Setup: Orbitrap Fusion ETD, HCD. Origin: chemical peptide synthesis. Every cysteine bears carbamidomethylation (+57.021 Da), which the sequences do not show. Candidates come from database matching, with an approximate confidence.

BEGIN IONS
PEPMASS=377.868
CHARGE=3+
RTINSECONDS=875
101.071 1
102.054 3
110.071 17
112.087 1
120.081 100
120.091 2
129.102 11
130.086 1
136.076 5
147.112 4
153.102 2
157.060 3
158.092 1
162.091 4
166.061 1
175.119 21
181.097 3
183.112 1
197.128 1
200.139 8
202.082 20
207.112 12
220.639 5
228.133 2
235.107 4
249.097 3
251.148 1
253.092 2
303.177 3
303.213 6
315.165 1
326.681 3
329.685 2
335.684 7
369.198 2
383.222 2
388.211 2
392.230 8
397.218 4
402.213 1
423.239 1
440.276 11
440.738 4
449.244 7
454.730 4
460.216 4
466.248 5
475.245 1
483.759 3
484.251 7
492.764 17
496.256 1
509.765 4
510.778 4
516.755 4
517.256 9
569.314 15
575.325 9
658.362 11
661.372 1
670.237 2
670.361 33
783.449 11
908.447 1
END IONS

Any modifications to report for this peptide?
The answer is no.

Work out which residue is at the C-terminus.
That is arginine (R).

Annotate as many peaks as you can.
mz,ion
120.081,immonium F
670.361,y5
175.119,y1
202.082,internal-SN
492.764,y8²⁺
110.071,immonium H
569.314,y4
207.112,a2
440.276,y3
783.449,y6
200.139,internal-NL-CO
392.230,y6²⁺
484.251,y8-NH3²⁺
449.244,y7²⁺
335.684,y5²⁺
303.213,y2
220.639,y3²⁺
440.738,y7-NH3²⁺
235.107,b2
102.054,immonium E
483.759,y8-H2O²⁺
326.681,y5-H2O²⁺
383.222,y6-H2O²⁺
228.133,internal-NL
315.165,internal-SNL
496.256,internal-TEHK
158.092,y1-NH3
112.087,immonium R-NH3

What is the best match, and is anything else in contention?
FSNLTEHKR, 99%

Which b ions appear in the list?
b2.

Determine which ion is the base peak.
That's immonium F at m/z 120.081, in other words the immonium ion of phenylalanine.

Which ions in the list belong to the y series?
y1, y2, y3, y4, y5, y6, y7 and y8.

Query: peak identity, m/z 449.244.
What appears at m/z 449.244 is y7²⁺, namely the last 7 residues (NLTEHKR), charge 2+.